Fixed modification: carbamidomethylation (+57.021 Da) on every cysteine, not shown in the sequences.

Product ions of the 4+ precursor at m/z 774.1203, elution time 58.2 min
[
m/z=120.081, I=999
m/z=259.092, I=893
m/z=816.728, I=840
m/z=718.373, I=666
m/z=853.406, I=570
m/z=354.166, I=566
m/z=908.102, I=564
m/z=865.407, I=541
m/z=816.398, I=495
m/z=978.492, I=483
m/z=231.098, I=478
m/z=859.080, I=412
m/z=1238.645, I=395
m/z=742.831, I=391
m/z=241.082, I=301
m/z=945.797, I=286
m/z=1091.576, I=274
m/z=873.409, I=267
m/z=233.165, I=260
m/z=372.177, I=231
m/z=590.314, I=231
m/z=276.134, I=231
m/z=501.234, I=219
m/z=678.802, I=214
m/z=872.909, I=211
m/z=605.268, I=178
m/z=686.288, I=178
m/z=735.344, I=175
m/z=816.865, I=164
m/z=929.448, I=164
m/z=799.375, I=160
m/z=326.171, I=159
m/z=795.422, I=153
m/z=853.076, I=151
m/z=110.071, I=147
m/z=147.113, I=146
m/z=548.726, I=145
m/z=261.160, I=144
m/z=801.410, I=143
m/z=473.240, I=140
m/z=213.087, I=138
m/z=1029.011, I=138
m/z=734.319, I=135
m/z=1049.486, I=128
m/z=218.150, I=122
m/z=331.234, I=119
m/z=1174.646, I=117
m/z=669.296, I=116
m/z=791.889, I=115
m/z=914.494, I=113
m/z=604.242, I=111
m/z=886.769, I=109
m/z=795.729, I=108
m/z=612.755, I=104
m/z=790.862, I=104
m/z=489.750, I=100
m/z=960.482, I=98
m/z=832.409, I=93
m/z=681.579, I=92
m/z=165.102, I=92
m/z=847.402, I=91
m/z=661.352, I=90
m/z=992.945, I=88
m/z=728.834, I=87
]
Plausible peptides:
1. EELFQGDAFHQSDTHIFIIM(+15.99)GASGDLAK (0.99)
Modifications: oxidation on M20; Calculated monoisotopic mass: 3092.4550 Da; Precursor mass error: -0.9 ppm; Cleavages seen: 17 of 27; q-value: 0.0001; Stretches of unproven order: G6-F9, Q11-D13, T14-I16, S23-D25
Fragment matches:
110.071,imm H
120.081,imm F
147.113,y1
218.150,y2
231.098,a2
233.165,internal-LF-CO
241.082,b2-H2O
259.092,b2
261.160,internal-LF
276.134,internal-FQ
331.234,y3
354.166,b3-H2O
372.177,b3
489.750,y10^2
501.234,b4-H2O
590.314,y6
661.352,y7
718.373,y8
795.422,y15^2
801.410,y9-CH4SO
816.398,y23^3
816.728,y23^3 isotope
847.402,y9-H2O
859.080,y24^3
865.407,y9
908.102,y25^3
914.494,y10-CH4SO
945.797,y26^3
960.482,y18^2
978.492,y10
992.945,b17-H2O^2
1029.011,y19^2
1049.486,b18-H2O^2
1091.576,y11
1174.646,y12-CH4SO
1238.645,y12

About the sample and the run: Material from Homo sapiens was analysed. Sample details: material: PBMC-derived macrophages; treatment: IFN-gamma; dose: 10 ng/mL; time: 48 h; medium: RPMI-1640 with 5% human serum and M-CSF. The digest was prepared with trypsin. Mass spectrometer: Orbitrap Exploris 480. Fragmentation method: HCD.